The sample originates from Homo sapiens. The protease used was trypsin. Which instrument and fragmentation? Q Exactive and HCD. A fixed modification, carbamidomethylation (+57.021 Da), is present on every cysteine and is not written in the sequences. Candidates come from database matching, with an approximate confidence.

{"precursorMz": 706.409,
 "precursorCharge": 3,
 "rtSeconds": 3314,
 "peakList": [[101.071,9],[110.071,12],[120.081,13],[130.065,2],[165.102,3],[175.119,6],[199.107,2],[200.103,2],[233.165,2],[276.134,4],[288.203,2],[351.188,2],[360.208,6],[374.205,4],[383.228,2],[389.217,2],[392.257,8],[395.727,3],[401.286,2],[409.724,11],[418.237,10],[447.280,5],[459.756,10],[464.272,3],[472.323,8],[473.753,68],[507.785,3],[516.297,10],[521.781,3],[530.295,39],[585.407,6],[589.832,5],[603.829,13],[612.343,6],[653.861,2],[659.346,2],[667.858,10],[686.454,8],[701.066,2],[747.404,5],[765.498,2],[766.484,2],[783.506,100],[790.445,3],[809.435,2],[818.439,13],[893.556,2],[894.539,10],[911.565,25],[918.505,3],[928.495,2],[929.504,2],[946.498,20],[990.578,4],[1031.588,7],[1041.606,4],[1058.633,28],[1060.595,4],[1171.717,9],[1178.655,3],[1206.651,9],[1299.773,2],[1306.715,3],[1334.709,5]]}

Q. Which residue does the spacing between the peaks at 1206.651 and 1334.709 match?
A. For a gap of 128.058, the match is glutamine (Q), with residue mass 128.059.

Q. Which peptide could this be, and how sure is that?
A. HGRLPWAQLFQPTIALLR - 99%

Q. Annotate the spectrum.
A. 175.12: y1 +R; 288.20: y2 +L; 401.29: y3 +L; 472.32: y4 +A; 585.41: y5 +I; 686.45: y6 +T; 783.51: y7 +P; 392.26: y7++; 911.57: y8 +Q; 1058.63: y9 +F; 1171.72: y10 +L; 1299.77: y11 +Q; 990.58: y17++; 351.19: b3 +HGR; 464.27: b4 +L; 747.40: b6 +PW; 374.21: b6++; 818.44: b7 +A; 409.72: b7++; 946.50: b8 +Q; 473.75: b8++; 530.30: b9++ +L; 1206.65: b10 +F; 603.83: b10++; 1334.71: b11 +Q; 667.86: b11++; 765.50: y7-H2O; 766.48: y7-NH3; 893.56: y8-H2O; 894.54: y8-NH3; 447.28: y8-H2O++; 1041.61: y9-NH3; 928.50: b8-H2O; 521.78: b9-NH3++; 659.35: b11-NH3++; 790.45: a7; 918.51: a8; 1178.66: a10; 1306.72: a11; 199.11: int. PT; 200.10: int. AQ; 276.13: int. FQ; 383.23: int. PTIA; 389.22: int. QLF; 101.07: immonium Q; 110.07: immonium H; 120.08: immonium F